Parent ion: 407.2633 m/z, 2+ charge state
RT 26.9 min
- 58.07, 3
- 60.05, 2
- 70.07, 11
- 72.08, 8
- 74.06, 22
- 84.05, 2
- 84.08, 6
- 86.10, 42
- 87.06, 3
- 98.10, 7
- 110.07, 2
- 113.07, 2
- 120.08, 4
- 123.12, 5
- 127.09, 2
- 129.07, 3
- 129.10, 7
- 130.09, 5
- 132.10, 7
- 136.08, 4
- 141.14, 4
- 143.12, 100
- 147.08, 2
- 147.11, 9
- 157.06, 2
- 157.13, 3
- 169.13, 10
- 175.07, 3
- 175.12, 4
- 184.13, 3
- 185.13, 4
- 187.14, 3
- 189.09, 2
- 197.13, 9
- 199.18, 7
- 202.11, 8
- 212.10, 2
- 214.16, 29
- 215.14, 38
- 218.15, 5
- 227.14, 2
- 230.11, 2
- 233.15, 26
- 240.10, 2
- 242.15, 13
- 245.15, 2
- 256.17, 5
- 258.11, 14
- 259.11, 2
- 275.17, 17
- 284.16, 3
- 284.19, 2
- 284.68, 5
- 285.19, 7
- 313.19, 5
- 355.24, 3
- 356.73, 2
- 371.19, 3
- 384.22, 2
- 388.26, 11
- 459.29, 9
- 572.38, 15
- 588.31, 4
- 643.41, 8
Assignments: 147.11 (y1), 275.17 (y2), 388.26 (y3), 459.29 (y4), 572.38 (y5), 129.07 (b1), 242.15 (b2), 355.24 (b3), 129.10 (y1-H2O), 130.09 (y1-NH3), 214.16 (a2), 313.19 (int ALQ), 84.05 (immonium Q-NH3), 84.08 (immonium K-NH3), 86.10 (immonium L/I)
Hits:
1) (cam)-AIIALQK - 85%
2) anything else - 15%
Modifications: carbamidomethylation on the N-terminus | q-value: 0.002 | From protein: Ubiquitin-associated protein 1-like (UBAP1L, F5GYI3) | Protein positions: 289-295 | Species: Homo sapiens | Observed mass: 812.512 Da | Stretches of unproven order: none

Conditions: The sample material stems from Homo sapiens. Sample conditions: strain: HEK293T; material: cell lysate; genotype: overexpression of Flag-tagged CAD; treatment: HSV-1 infection. Cleavage enzyme: trypsin. Acquired on Q Exactive with HCD.